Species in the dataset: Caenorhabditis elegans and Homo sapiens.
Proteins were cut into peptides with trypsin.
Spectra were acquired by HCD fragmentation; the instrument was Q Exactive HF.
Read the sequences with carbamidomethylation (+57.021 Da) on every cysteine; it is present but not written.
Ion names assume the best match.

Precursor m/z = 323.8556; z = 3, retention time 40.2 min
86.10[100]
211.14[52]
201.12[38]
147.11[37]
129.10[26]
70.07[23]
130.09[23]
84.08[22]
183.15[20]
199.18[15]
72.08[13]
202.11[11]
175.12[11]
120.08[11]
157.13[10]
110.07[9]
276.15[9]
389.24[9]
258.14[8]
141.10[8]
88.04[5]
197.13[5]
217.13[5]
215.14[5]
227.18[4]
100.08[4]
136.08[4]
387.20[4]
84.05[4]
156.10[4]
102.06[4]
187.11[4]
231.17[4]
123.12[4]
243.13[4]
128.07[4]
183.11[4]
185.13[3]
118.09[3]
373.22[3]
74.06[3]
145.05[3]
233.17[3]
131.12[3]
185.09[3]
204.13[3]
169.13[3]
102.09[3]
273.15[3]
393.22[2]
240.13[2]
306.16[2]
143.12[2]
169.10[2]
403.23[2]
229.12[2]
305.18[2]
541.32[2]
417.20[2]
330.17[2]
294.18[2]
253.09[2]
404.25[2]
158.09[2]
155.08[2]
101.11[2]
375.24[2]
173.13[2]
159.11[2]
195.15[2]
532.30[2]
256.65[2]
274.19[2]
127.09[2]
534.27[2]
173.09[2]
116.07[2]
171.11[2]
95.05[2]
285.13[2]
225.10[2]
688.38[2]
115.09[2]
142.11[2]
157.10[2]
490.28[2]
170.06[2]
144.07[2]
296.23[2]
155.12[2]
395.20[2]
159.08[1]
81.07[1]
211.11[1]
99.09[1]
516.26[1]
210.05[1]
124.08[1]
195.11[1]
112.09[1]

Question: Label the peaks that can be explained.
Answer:
- y1, 147.11
- y1²⁺, 74.06
- y3²⁺, 159.11
- y4, 404.25
- y5, 541.32
- y6, 688.38
- y7²⁺, 393.22
- b2, 185.13
- y1-H2O, 129.10
- y1-NH3, 130.09
- b8-H2O²⁺, 403.23
- a2, 157.13
- internal SAV-H2O, 240.13
- internal SAV, 258.14
- internal HSAV, 395.20
- imm P, 70.07
- imm V, 72.08
- imm K-NH3, 84.08
- imm L/I, 86.10
- imm K, 101.11
- imm H, 110.07
- imm F, 120.08

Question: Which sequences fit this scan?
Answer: LAPFHSAVK
Probability: 98%
Alternatives: -

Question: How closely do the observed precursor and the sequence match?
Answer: The error is +0.6 ppm relative to the theoretical m/z of 323.8554.

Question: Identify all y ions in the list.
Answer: y1, y3, y4, y5, y6 and y7.